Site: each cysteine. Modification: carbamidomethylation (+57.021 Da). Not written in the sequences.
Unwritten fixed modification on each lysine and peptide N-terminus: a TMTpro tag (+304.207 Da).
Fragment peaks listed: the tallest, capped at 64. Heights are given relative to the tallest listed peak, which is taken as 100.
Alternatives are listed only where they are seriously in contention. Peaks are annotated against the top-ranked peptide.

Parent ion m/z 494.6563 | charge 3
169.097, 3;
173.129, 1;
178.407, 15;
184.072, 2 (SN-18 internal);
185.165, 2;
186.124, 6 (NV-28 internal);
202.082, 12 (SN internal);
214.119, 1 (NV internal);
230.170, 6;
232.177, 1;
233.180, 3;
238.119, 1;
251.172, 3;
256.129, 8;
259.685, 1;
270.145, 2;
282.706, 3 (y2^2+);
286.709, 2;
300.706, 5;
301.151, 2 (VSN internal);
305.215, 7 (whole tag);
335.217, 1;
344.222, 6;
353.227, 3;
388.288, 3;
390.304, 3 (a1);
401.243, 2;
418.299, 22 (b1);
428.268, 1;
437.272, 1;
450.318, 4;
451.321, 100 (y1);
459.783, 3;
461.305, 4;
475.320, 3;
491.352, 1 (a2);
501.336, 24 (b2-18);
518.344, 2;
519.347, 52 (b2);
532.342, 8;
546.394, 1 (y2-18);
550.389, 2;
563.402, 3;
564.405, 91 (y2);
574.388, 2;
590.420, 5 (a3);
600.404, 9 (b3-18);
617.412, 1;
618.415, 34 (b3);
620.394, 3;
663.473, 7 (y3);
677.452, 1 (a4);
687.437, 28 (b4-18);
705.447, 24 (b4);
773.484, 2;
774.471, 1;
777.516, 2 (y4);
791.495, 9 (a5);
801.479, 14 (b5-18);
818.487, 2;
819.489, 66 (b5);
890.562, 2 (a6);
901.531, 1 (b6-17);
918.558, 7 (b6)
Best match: LTVSNVLK
Match probability: 0.99
Alternative assignments: none close
Elemental formula: C55[13C]14H122N12[15N]4O18 | Precursor error: -0.2 ppm | Explained intensity: 83% | Protein match: Transferrin receptor protein 1 (TFRC, P02786) | Position in protein: 375-382

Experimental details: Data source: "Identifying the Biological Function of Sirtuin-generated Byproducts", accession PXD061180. Taxon: Homo sapiens. Conditions of this sample: strain: HCT116; material: cell lysate; extract: soluble fraction after 48-58 °C heat gradient; multiplexed treatments: water control, O-acetyl-ADP-ribose, ADP-ribose, nicotinamide, NAD, AMP (1 mM each). Protein cleavage by trypsin. Data were collected with HCD fragmentation on Orbitrap Fusion Lumos.